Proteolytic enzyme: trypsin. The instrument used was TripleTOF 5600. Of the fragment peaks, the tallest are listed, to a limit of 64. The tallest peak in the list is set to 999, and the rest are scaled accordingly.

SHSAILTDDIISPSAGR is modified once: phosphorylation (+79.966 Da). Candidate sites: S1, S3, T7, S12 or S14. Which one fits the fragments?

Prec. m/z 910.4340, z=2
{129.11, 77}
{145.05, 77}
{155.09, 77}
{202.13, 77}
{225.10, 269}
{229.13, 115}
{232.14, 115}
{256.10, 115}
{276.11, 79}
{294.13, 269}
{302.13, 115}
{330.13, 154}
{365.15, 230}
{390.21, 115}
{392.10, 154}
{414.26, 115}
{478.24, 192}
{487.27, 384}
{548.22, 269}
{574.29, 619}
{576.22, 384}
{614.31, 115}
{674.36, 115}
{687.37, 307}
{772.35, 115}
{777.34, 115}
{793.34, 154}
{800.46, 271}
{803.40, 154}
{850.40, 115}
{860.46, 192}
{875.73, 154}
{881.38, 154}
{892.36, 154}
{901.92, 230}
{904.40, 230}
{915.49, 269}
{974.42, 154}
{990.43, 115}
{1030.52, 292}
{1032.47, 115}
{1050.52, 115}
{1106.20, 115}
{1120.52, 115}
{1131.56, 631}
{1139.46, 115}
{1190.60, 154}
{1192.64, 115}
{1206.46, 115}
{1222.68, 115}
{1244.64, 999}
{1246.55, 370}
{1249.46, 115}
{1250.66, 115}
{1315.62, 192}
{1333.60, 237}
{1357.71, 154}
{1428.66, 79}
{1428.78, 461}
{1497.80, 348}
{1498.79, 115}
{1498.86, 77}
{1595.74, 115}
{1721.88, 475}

The modification is placed on S3, which gives SHS[+79.9663]AILTDDIISPSAGR. A modification at S3 accounts for b2 at 225.10 and y15 at 1595.74, whereas one at S1 does not. The evidence from y11 at 1131.56, y12 at 1244.64 and y14 at 1428.78 fits S3 and not T7. The signal assigned to y6 at 574.29, y11 at 1131.56 and y12 at 1244.64 is compatible with S3 and not with S12.

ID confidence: 98%
Marked peaks:
232.14: y2
390.21: y4
487.27: y5
574.29: y6
687.37: y7
800.46: y8
915.49: y9
1030.52: y10
1131.56: y11
1244.64: y12
1357.71: y13
1428.78: y14
1595.74: y15
225.10: b2
392.10: b3
576.22: b5
1246.55: b11
1333.60: b12
614.31: y12-NH3^2+
1497.80: y15-H3PO4
365.15: b4-H3PO4
478.24: b5-H3PO4
772.35: b7-H2O
548.22: a5
901.92: prec-NH3^2+